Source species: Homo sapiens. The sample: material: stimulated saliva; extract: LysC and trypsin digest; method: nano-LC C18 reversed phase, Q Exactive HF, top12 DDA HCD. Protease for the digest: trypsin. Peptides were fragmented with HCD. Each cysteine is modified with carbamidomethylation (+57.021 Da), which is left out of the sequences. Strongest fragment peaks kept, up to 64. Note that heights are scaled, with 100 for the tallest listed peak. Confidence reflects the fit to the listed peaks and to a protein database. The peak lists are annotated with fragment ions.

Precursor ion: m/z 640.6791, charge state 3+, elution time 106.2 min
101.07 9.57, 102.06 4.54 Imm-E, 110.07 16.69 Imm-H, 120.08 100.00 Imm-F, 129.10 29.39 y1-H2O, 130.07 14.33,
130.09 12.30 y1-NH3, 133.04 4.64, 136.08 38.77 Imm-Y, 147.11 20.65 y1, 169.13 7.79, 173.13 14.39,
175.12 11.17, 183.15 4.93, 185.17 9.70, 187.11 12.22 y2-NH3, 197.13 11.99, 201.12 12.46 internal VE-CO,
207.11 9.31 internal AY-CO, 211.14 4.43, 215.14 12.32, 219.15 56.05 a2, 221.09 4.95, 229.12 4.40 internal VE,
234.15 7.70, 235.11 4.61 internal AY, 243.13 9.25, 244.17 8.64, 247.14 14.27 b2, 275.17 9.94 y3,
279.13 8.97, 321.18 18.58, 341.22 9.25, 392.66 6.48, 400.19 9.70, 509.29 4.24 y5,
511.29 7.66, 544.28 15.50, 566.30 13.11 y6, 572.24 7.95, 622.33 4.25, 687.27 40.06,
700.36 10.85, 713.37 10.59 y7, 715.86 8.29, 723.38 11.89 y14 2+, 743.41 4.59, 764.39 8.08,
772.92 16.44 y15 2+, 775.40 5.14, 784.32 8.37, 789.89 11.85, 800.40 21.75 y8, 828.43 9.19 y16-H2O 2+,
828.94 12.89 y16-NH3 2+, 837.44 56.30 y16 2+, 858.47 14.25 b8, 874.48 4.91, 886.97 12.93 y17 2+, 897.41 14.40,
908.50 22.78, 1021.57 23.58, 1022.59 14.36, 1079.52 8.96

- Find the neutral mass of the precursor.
  The calculation (m/z − 1.00728) × 3 returns 1919.015 Da.

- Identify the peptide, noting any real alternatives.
  FVEVGRVAYVSFGPHAGK (0.99)

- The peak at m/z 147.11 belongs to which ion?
  For m/z 147.11, the assignment is y1: the last residue (K), charge 1+.

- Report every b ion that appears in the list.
  b2 and b8.